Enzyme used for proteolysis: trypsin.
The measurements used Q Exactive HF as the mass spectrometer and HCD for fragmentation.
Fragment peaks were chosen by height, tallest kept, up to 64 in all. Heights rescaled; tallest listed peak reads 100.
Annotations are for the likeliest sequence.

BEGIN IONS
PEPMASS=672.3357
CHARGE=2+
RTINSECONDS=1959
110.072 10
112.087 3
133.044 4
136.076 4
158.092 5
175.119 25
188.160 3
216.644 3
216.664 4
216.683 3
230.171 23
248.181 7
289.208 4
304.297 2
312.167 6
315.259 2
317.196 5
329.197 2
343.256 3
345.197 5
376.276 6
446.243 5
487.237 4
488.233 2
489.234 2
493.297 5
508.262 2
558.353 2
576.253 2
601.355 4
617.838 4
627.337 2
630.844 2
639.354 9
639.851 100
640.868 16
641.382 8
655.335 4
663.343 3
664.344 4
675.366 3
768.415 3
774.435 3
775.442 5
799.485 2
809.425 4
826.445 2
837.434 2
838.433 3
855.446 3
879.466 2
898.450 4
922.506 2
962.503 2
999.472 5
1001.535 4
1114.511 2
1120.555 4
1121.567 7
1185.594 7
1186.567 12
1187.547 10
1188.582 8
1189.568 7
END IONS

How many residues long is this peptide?
It contains 9 residues.

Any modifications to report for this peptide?
Yes, the peptide carries a TMT 6/10/11-plex tag on the N-terminus and carbamidomethylation on C6.

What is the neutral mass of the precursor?
1342.657 Da, where the mass equals 2 times (m/z − 1.00728).

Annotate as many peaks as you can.
175.119 → y1 +R
329.197 → y3 +PG
576.253 → y5 +SC(+57.02)
999.472 → y8 +YFI
345.197 → b1 +(+229.16)-D
508.262 → b2 +Y
655.335 → b3 +F
768.415 → b4 +I
855.446 → b5 +S
158.092 → y1-NH3
312.167 → y3-NH3
837.434 → b5-H2O
627.337 → a3
112.087 → imm(R-NH3)
133.044 → imm(C(cam))
136.076 → imm(Y)
230.171 → whole tag

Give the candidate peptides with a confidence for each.
(+229.16)-DYFISC(+57.02)PGR (99%)